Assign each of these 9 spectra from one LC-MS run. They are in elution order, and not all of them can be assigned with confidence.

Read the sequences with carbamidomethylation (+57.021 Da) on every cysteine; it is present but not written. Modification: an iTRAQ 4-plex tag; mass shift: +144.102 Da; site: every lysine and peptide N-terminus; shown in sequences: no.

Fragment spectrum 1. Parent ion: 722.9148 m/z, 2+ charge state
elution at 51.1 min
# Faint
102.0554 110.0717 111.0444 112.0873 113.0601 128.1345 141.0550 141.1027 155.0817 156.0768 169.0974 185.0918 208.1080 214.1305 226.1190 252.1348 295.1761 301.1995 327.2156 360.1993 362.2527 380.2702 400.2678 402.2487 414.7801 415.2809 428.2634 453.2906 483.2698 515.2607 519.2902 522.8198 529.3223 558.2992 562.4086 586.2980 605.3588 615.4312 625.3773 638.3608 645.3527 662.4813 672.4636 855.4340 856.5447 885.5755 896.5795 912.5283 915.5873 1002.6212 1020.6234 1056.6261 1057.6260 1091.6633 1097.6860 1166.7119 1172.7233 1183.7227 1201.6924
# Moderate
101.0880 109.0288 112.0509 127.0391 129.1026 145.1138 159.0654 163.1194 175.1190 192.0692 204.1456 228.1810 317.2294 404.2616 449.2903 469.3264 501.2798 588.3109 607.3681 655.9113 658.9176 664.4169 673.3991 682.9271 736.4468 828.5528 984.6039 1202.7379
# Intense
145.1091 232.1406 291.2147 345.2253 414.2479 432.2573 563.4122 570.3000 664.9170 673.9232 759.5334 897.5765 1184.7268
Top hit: SLSSS[Phospho]PVKK - very high, 99%
Peak annotations: 759.5334: y4, 232.1406: b1, 563.4122: y2, 291.2147: y1, 432.2573: b3, 145.1091: whole tag, 414.2479: b3-18, 673.9232: p-98(2+), 345.2253: b2, 588.3109: b5-98, 828.5528: y5-98, 204.1456: a1, 404.2616: a3, 317.2294: a2, 501.2798: b4-18, 469.3264: int PVK, 380.2702: y4(2+), 915.5873: y6-98, 1002.6212: y7-98, 662.4813: y3, 519.2902: b4, 327.2156: b2-18, 1057.6260: b8-98 M+1, 1056.6261: b8-98, 415.2809: y5-98(2+) M+1, 414.7801: y5-98(2+)

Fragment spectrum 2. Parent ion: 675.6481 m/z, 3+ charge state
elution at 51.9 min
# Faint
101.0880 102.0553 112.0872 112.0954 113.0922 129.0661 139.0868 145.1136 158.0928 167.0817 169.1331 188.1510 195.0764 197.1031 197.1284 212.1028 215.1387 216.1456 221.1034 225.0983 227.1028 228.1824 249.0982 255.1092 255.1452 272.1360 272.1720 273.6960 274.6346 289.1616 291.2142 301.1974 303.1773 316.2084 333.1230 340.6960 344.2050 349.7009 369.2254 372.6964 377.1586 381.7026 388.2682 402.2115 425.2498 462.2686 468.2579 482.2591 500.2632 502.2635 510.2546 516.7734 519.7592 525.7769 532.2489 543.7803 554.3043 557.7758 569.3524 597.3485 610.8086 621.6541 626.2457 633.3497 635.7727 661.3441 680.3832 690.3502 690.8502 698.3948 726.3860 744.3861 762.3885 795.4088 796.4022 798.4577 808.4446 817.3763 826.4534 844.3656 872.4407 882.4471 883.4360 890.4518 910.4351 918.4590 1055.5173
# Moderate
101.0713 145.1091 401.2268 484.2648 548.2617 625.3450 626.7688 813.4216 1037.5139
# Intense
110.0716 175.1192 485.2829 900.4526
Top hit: AGAGM[Oxidation]ITQHSSTAS[Phospho]PVNR - very high, 99%
Peak annotations: 110.0716: imm(H), 485.2829: y4, 900.4526: y9-98, 175.1192: y1, 484.2648: b5-64, 813.4216: y8-98, 548.2617: b5, 401.2268: b4, 145.1091: whole tag, 101.0713: imm(Q), 1037.5139: y10-98, 625.3450: y6-98, 272.1360: y2-17, 826.4534: b8-64, 661.3441: b6, 289.1616: y2, 597.3485: b6-64, 225.0983: int HS, 726.3860: y7-98, 344.2050: b3, 112.0872: imm(R-17), 188.1510: a1, 216.1456: b1, 554.3043: y5-98, 633.3497: a6, 698.3948: b7-64, 158.0928: y1-17, 744.3861: b7-18, 762.3885: b7, 890.4518: b8, 197.1284: int PV, 468.2579: y4-17, 316.2084: a3, 169.1331: int PV-28, 129.0661: int GA, 872.4407: b8-18, 215.1387: int IT, 690.8502: y13-98(2+) M+1, 197.1031: int HS-28, 333.1230: int GAGM[Oxidation], 557.7758: b10(2+), 690.3502: y13-98(2+)

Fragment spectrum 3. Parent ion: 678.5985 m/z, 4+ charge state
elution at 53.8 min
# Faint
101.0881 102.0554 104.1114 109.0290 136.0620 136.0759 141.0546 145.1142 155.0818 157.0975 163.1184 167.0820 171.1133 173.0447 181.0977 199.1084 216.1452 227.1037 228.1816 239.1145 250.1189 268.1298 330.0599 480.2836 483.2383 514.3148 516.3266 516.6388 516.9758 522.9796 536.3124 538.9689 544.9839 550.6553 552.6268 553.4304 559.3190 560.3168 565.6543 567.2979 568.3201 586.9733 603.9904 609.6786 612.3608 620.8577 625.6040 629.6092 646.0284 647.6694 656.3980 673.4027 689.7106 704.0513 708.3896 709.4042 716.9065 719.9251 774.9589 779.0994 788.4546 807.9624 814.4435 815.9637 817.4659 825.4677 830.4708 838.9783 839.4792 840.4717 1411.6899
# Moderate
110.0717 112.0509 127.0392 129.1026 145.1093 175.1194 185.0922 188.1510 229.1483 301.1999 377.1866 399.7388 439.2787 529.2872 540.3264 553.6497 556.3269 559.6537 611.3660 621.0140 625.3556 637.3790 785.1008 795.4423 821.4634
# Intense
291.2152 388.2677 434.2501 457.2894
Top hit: AQGQIRS[Phospho]PTKTHTPSPTS[Phospho]PK - high, 90%; else AQGQIRS[Phospho]PTKTHTPS[Phospho]PTSPK - very low, 10%
The peaks do not settle the modification site.
Peak annotations for the first candidate: 388.2677: y2, 434.2501: b7-98(2+), 457.2894: y3-98, 291.2152: y1, 110.0717: imm(H), 145.1093: whole tag, 399.7388: b6(2+), 229.1483: y3-98(2+), 188.1510: a1, 529.2872: b4, 377.1866: y5(2+), 839.4792: y7-98, 788.4546: b12-98(2+), 216.1452: b1, 483.2383: b7(2+), 612.3608: int TKTH, 719.9251: b11-98(2+), 838.9783: b13-98(2+)

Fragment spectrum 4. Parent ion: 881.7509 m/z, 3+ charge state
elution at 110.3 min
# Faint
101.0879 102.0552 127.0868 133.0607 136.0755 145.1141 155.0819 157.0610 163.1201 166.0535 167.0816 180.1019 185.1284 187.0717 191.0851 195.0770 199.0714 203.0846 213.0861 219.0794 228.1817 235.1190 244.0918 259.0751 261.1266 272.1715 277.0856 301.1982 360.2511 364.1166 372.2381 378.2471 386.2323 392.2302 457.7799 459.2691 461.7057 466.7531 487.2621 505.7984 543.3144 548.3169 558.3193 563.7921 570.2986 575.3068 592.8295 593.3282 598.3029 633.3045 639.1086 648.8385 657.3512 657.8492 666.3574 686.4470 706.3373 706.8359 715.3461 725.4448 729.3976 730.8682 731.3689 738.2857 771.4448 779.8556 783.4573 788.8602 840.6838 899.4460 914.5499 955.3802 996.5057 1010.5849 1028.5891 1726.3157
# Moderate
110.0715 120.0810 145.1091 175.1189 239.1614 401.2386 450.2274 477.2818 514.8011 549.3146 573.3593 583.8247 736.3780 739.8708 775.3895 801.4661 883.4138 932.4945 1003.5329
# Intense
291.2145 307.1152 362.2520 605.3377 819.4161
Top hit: KSS[Phospho]LDLNSSEM[Oxidation]AIM[Oxidation]MGADAK - moderate, 65%; else KS[Phospho]SLDLNSSEM[Oxidation]AIM[Oxidation]MGADAK - very low, 30%
The peaks do not settle the modification site.
Peak annotations for the first candidate: 362.2520: y2, 291.2145: y1, 605.3377: y5, 819.4161: y7-64, 401.2386: b5-98(2+), 736.3780: y6, 145.1091: whole tag, 801.4661: b5-98, 883.4138: y7, 477.2818: y3, 514.8011: b7-98(2+), 450.2274: b5(2+), 739.8708: b11-98(2+), 932.4945: y8-64, 1003.5329: y9-64, 573.3593: b3-98, 775.3895: b12-98(2+), 563.7921: b7(2+), 706.8359: b10-17(2+), 558.3193: b8-98(2+), 102.0552: imm(E), 548.3169: y4, 1028.5891: b7-98, 666.3574: b10-98(2+), 899.4460: b5, 259.0751: int EM[Oxidation]-18, 706.3373: b10-18(2+), 457.7799: b6-98(2+), 459.2691: y3-18, 261.1266: int IM[Oxidation], 219.0794: int M[Oxidation]A, 191.0851: int M[Oxidation]A-28, 686.4470: b4-98, 715.3461: b10(2+), 788.8602: b11(2+), 244.0918: int GAD, 187.0717: int AD, 996.5057: y8, 364.1166: int SEM[Oxidation], 914.5499: b6-98, 779.8556: b11-18(2+), 598.3029: b8-18(2+), 277.0856: int EM[Oxidation], 185.1284: int AI

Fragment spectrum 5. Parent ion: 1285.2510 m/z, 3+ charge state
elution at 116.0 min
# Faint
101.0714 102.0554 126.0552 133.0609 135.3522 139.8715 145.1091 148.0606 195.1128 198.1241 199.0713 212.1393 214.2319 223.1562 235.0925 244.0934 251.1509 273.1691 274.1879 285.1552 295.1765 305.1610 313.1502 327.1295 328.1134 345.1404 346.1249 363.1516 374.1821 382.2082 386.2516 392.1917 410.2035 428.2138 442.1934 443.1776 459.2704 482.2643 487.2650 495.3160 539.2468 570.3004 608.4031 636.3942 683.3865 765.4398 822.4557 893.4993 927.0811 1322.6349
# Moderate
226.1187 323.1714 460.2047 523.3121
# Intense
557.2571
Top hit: QLHIEGASLELSDDDTESKTS[Phospho]DVNDTQPPQSE - very low, 20%; else QLHIEGAS[Phospho]LELSDDDTESKTSDVNDTQPPQSE - very low, 20%; else QLHIEGASLELSDDDTES[Phospho]KTSDVNDTQPPQSE - very low, 15%; else QLHIEGASLELS[Phospho]DDDTESKTSDVNDTQPPQSE - very low, 15%
The peaks do not settle the modification site.
Peak annotations for the first candidate: 557.2571: y5, 460.2047: y4, 226.1187: int QP, 523.3121: b3, 323.1714: int QPP, 636.3942: b4, 539.2468: y5-18, 410.2035: int PPQS, 148.0606: y1, 345.1404: y3-18, 198.1241: int QP-28, 386.2516: b2, 495.3160: a3, 443.1776: y4-17, 765.4398: b5, 101.0714: imm(Q), 273.1691: b1, 363.1516: y3, 195.1128: int PP, 313.1502: int PQS, 442.1934: y4-18, 822.4557: b6, 893.4993: b7, 102.0554: imm(E), 145.1091: whole tag, 251.1509: int LH, 346.1249: y3-17, 608.4031: a4, 223.1562: int LH-28, 235.0925: y2

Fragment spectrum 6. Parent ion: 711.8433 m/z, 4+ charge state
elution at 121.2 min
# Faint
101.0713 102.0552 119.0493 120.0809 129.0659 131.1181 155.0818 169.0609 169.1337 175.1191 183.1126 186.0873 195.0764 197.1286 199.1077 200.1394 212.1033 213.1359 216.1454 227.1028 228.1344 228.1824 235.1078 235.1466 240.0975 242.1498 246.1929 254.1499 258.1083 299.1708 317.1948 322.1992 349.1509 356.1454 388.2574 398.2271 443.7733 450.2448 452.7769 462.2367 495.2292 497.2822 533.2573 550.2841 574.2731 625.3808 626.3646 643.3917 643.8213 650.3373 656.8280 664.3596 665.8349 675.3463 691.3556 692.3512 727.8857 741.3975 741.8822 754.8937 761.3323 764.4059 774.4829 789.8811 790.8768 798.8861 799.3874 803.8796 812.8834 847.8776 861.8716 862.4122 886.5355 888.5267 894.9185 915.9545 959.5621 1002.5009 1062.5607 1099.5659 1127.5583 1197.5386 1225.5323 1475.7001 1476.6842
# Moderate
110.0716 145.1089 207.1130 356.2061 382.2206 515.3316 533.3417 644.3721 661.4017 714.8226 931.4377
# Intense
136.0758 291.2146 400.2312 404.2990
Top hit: ATT[Phospho]PPNQGRPDS[Phospho]PVYANLQELK - very high, 98%
Peak annotations: 400.2312: b3-98, 136.0758: imm(Y), 291.2146: y1, 404.2990: y2, 533.3417: y3, 644.3721: y4-17, 515.3316: y3-18, 714.8226: b12-98(2+), 661.4017: y4, 207.1130: int YA-28, 145.1089: whole tag, 235.1078: int YA, 186.0873: int QG, 322.1992: y4-18(2+), 216.1454: b1, 169.1337: int PV-28, 643.3917: y4-18, 200.1394: int NL-28, 197.1286: int PV, 349.1509: int YAN, 101.0713: imm(Q), 774.4829: y5, 888.5267: y6, 861.8716: b14(2+), 258.1083: int QE, 242.1498: int LQ, 228.1344: int NL, 812.8834: b14-98(2+), 317.1948: b2, 574.2731: b9(2+), 102.0552: imm(E), 462.2367: int YANL, 497.2822: b4-98, 240.0975: int QE-18, 212.1033: int PN, 959.5621: y7, 299.1708: int ANL, 650.3373: int PPNQGR

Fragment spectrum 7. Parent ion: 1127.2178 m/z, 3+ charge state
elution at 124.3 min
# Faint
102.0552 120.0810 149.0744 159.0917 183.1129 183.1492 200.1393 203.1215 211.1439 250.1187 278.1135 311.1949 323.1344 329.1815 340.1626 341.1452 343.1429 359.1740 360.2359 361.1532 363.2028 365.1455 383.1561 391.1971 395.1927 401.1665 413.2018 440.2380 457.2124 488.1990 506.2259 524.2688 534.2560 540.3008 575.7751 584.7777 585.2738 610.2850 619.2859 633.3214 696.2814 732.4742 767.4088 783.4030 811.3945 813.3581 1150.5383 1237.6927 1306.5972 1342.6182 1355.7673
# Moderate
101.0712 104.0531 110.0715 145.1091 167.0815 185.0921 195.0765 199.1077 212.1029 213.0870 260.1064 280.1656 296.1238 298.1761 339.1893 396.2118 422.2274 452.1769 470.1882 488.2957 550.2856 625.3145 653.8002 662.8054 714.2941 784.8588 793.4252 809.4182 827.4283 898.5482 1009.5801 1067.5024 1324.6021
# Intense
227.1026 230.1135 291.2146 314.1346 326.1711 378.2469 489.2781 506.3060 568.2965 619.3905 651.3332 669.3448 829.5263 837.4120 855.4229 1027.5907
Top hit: GHTQTWPDTSSPEVMQTQVES[Phospho]PLLQSK - high, 90%
Peak annotations: 378.2469: y2, 651.3332: b5-18, 227.1026: int PE, 829.5263: y6, 855.4229: b6, 619.3905: y4, 326.1711: b5-18(2+), 506.3060: y3, 489.2781: y3-17, 291.2146: y1, 568.2965: b4, 837.4120: b6-18, 314.1346: int PDT, 1027.5907: y8-98, 669.3448: b5, 230.1135: int TQ, 827.4283: a6, 213.0870: int PD, 488.2957: y3-18, 898.5482: y7-98, 199.1077: int PE-28, 339.1893: b2, 260.1064: int MQ, 101.0712: imm(Q), 110.0715: imm(H), 296.1238: int PDT-18, 550.2856: b4-18, 784.8588: b13(2+), 1067.5024: b8, 212.1029: int TQ-18, 422.2274: b3-18, 145.1091: whole tag, 185.0921: int SP, 104.0531: imm(M), 167.0815: int SP-18, 662.8054: b11-18(2+), 159.0917: imm(W), 732.4742: y5, 457.2124: int PEVM, 211.1439: int PL, 440.2380: b3, 1355.7673: y11-98, 585.2738: int PEVMQ, 1342.6182: b11, 311.1949: a2, 343.1429: int MQT-18, 360.2359: y2-18, 329.1815: int TQV, 102.0552: imm(E), 540.3008: a4, 584.7777: b9(2+), 183.1492: int PL-28, 488.1990: int PDTSS, 1150.5383: b9-18, 413.2018: int SPEV, 361.1532: int MQT, 575.7751: b9-18(2+), 619.2859: b10-18(2+), 534.2560: b8(2+), 401.1665: int PDTS, 359.1740: int VMQ

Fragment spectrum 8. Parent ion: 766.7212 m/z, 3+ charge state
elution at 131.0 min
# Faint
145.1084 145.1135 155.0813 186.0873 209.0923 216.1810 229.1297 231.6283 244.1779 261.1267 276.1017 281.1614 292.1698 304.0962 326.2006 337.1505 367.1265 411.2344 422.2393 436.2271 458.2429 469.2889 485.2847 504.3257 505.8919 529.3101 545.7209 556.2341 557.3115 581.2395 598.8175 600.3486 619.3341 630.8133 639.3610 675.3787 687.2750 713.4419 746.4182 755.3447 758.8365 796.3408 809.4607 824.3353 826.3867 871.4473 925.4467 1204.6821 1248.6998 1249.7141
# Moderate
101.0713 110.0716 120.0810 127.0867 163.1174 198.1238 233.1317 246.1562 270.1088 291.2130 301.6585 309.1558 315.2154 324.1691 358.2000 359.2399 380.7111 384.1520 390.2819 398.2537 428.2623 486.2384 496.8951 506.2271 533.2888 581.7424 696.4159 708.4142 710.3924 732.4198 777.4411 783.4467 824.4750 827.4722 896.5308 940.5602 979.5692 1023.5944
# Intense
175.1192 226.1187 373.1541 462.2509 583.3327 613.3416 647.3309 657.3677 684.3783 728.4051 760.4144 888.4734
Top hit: VAM[Oxidation]ANIQPQM[Oxidation]LVAGATS[Phospho]IAR - high, 95%; else VAM[Oxidation]ANIQPQM[Oxidation]LVAGAT[Phospho]SIAR - very low, 5%
The peaks do not settle the modification site.
Peak annotations for the first candidate: 647.3309: b5, 373.1541: int PQM[Oxidation], 888.4734: b7, 728.4051: y8-98, 760.4144: b6, 462.2509: b3, 583.3327: b5-64, 657.3677: y7-98, 175.1192: y1, 827.4722: y9-98, 533.2888: b4, 696.4159: b6-64, 101.0713: imm(Q), 486.2384: int PQM[Oxidation]L, 732.4198: a6, 824.4750: b7-64, 246.1562: y2, 315.2154: b2, 359.2399: y3, 940.5602: y10-98, 398.2537: b3-64, 428.2623: y4-98, 244.1779: b1, 145.1084: whole tag, 826.3867: y8, 755.3447: y7, 469.2889: b4-64, 529.3101: y5-98, 619.3341: a5, 216.1810: a1, 600.3486: y6-98, 871.4473: b7-17, 229.1297: y2-17, 925.4467: y9

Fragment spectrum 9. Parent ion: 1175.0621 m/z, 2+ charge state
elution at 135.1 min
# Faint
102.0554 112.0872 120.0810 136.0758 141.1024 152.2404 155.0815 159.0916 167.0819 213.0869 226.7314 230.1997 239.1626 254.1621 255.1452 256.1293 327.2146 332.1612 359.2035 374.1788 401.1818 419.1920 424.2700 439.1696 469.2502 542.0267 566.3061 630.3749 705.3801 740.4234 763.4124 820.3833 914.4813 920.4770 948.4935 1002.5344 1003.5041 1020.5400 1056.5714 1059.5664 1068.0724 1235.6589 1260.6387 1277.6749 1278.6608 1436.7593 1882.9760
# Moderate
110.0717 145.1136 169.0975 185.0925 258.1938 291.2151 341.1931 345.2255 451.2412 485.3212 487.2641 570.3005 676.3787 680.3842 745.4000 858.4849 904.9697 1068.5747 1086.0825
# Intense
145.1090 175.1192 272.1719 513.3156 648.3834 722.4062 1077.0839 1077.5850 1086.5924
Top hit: LSPAYSLGSLTGAS[Phospho]PRQS[Phospho]PR - high, 85%; else LSPAYSLGSLT[Phospho]GASPRQS[Phospho]PR - very low, 10%
The peaks do not settle the modification site.
Peak annotations for the first candidate: 272.1719: y2, 513.3156: b4, 175.1192: y1, 145.1090: whole tag, 722.4062: y6-98, 648.3834: a5, 345.2255: b2, 676.3787: b5, 485.3212: a4, 258.1938: b1, 341.1931: y3-98, 745.4000: b6-18, 858.4849: b7-18, 254.1621: y2-18, 136.0758: imm(Y), 1002.5344: b9-18, 256.1293: int SPA, 763.4124: b6, 112.0872: imm(R-17), 255.1452: y2-17, 1020.5400: b9, 419.1920: int SPAY, 230.1997: a1, 327.2146: b2-18, 820.3833: y6, 469.2502: y4-98, 332.1612: int PAY, 424.2700: b3-18, 439.1696: y3

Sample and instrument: Taxonomy: Mus musculus. Urea/thiourea lysis, reduction/alkylation, trypsin digestion, 4-plex iTRAQ labelling, phosphopeptide enrichment into single, multi and non-phosphorylated pools, offline HILIC fractionation (10 fractions), DDA on Q Exactive Plus. Sample details: material: primary astrocytes; extract: singly phosphorylated peptides; fraction: 2. Enzymatic digestion was performed using trypsin.